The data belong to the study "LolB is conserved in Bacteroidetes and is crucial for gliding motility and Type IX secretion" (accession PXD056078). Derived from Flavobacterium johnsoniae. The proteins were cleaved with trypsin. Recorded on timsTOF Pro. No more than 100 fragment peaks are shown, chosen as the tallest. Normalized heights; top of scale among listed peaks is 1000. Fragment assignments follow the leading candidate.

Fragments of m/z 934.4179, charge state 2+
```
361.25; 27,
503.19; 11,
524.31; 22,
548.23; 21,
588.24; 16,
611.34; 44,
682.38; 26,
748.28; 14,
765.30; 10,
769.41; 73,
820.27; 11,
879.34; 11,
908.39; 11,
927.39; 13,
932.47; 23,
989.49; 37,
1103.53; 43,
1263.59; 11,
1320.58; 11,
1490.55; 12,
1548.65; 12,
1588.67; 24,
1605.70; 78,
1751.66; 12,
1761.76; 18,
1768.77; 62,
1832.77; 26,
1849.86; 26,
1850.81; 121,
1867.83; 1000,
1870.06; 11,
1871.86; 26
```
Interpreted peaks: y3 +TLK at 361.25; y4 +Y at 524.31; y5 +S at 611.34; y6 +A at 682.38; y7 +S at 769.41; y8 +Y at 932.47; y9 +G at 989.49; y10 +N at 1103.53; y11 +C[Carbamidomethyl] at 1263.59; y12 +G at 1320.58; y15 +GNN at 1605.70; y16 +Y at 1768.77; b7 at 765.30; b8 +N at 879.34; y15-17 at 1588.67; b6-17 at 588.24; b7-17 at 748.28; b14-17 at 1490.55; precursor at 1867.83
Rank 1: VYGNNGC[Carbamidomethyl]NGYSASYTLK
Confidence: high
Also possible: n/a
Elemental formula: C80H118N22O28S | Precursor mass error: +0.3 ppm | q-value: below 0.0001 | Taxon: Flavobacterium johnsoniae